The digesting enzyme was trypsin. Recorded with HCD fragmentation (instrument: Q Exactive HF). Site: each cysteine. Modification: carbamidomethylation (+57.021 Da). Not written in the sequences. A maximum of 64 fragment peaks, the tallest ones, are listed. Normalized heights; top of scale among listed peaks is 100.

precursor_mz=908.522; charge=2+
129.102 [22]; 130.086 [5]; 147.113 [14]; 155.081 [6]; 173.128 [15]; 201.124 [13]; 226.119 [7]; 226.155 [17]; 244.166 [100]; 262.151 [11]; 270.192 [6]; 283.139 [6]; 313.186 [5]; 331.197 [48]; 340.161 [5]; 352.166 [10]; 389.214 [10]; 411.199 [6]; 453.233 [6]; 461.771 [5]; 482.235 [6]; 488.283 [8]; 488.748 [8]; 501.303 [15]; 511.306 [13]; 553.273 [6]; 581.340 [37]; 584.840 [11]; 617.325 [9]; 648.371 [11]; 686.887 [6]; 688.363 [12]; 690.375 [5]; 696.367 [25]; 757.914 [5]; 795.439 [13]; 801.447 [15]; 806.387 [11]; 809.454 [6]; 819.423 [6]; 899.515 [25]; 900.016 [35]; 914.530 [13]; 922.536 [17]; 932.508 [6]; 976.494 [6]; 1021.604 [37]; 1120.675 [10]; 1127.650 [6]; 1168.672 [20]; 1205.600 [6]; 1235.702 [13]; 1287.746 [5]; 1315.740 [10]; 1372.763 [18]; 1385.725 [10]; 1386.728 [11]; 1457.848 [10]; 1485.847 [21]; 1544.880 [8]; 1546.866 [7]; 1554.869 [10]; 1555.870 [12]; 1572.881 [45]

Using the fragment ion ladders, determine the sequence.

Neutral mass 1815.029 Da (precursor m/z 908.522, 2+).

y fragments, read from the C-terminus, starting with one water and one proton (19.018):
y1 147.113: +128.095 = K
y2 244.166: +97.053 = P
y3 331.197: +87.031 = S
y5 501.303: +170.106 = maybe A + V, or G + L/I; order not shown
y6 648.371: +147.068 = F
y7 795.439: +147.068 = F
y? 1120.675: +325.236 = a stretch that the mass alone does not identify
y? 1235.702: +115.027 = D
Delta mass, final y ion to intact peptide (MH+): 580.33 = a stretch that the mass alone does not identify

The b ladder begins at 1.007 (a proton) and is read from the N-terminus:
b2 270.192: +269.185 = maybe L/I + R; order not shown
b? 581.340: +311.148 = a stretch that the mass alone does not identify
b? 696.367: +115.027 = D
b? 809.454: +113.087 = L/I
b? 922.536: +113.082 = L/I
b? 1021.604: +99.068 = V
b? 1168.672: +147.068 = F
b? 1315.740: +147.068 = F
b? 1372.763: +57.023 = G
b? 1485.847: +113.084 = L/I
b? 1572.881: +87.034 = S
From the last b ion up to MH+ less water: 225.15 = maybe K + P; order not shown

That gives [gap 269.185][gap 311.148]DLLVFFGLSPK; these steps do not settle the rest. I and L are not distinguished.

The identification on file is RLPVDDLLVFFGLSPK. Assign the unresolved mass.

269.185 Da is RL, whose residues add up to 269.185.
311.148 Da is PVD, whose residues add up to 311.148.
Peptide mass: 1815.029 Da (calculated).

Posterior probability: 0.99
Fragment ions:
m/z 129.102: y1-H2O
m/z 130.086: y1-NH3
m/z 147.113: y1
m/z 173.128: internal LS-CO
m/z 201.124: internal LS
m/z 226.155: y2-H2O
m/z 244.166: y2
m/z 270.192: b2
m/z 313.186: y3-H2O
m/z 331.197: y3
m/z 352.166: internal FFG
m/z 461.771: b8^2
m/z 501.303: y5
m/z 511.306: b9^2
m/z 581.340: b5
m/z 584.840: b10^2
m/z 648.371: y6
m/z 686.887: b12^2
m/z 696.367: b6
m/z 795.439: y7
m/z 809.454: b7
m/z 899.515: p-H2O^2
m/z 900.016: p-NH3^2
m/z 922.536: b8
m/z 1021.604: b9
m/z 1120.675: y10
m/z 1168.672: b10
m/z 1235.702: y11
m/z 1287.746: a11
m/z 1315.740: b11
m/z 1372.763: b12
m/z 1457.848: a13
m/z 1485.847: b13
m/z 1544.880: a14
m/z 1554.869: b14-H2O
m/z 1555.870: b14-H2O iso1
m/z 1572.881: b14
Further peaks fit a co-eluting peptide: FGVSAAAMAVAAAPGAGGAAAAEEQTEFNVILAEVGANK [z=4] - y4 389.214, y5 488.283, y6 617.325, y7 688.363, y8 801.447, b9 806.387, y9 914.530, b11 976.494